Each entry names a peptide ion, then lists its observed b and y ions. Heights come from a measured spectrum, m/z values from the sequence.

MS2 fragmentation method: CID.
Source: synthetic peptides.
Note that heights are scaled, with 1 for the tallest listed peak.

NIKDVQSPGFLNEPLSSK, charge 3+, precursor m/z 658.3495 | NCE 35
[217.634,0.01] <y4++>
[228.134,0.10] <b2>
[234.145,0.07] <y2>
[285.666,0.01] <b5++>
[321.177,0.10] <y3>
[330.682,0.01] <y6++>
[349.695,0.04] <b6++>
[356.229,0.09] <b3>
[387.703,0.04] <y7++>
[393.211,0.07] <b7++>
[434.261,0.01] <y4>
[441.738,0.06] <b8++>
[444.245,0.14] <y8++>
[470.248,0.10] <b9++>
[471.256,0.09] <b4>
[517.779,0.09] <y9++>
[531.314,0.62] <y5>
[543.783,0.65] <b10++>
[546.290,0.02] <y10++>
[570.325,0.10] <b5>
[594.817,0.90] <y11++>
[600.325,0.85] <b11++>
[638.333,0.56] <y12++>
[698.383,0.33] <b6>
[702.362,0.06] <y13++>
[721.867,0.63] <b13++>
[751.896,0.03] <y14++>
[770.394,0.03] <b14++>
[774.399,1.00] <y7>
[785.415,0.68] <b7>
[809.410,0.06] <y15++>
[826.936,0.06] <b15++>
[870.452,0.26] <b16++>
[873.457,0.23] <y16++>
[882.468,0.01] <b8>
[887.483,0.48] <y8>
[913.968,0.05] <b17++>
[939.489,0.08] <b9>
[1034.552,0.06] <y9>
[1086.558,0.12] <b10>
[1091.573,0.08] <y10>
[1188.626,0.09] <y11>
[1199.642,0.03] <b11>
[1275.658,0.03] <y12>

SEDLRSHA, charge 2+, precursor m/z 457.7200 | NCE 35
[217.082,0.31] <b2>
[227.114,0.04] <y2>
[292.169,0.49] <y5++>
[314.146,0.15] <y3>
[332.109,0.30] <b3>
[344.667,0.01] <b6++>
[349.683,0.51] <y6++>
[413.196,1.00] <b7++>
[414.204,0.49] <y7++>
[445.193,0.12] <b4>
[470.247,0.15] <y4>
[583.331,0.38] <y5>
[601.294,0.17] <b5>
[688.326,0.08] <b6>
[698.358,0.70] <y6>
[825.385,0.02] <b7>
[827.401,0.02] <y7>

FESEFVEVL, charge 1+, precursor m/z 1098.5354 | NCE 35
[364.150,0.02] <b3>
[493.193,0.02] <b4>
[606.350,0.02] <y5>
[640.261,0.04] <b5>
[739.330,0.15] <b6>
[822.424,0.03] <y7>
[868.372,0.33] <b7>
[967.441,1.00] <b8>

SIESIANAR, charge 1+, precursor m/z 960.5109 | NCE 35
[330.166,0.01] <b3>
[360.199,0.03] <y3>
[417.198,0.02] <b4>
[431.236,0.04] <y4>
[530.282,0.02] <b5>
[544.320,0.06] <y5>
[601.319,0.05] <b6>
[631.352,1.00] <y6>
[715.362,0.01] <b7>
[760.395,0.07] <y7>
[786.399,0.11] <b8>
[873.479,0.07] <y8>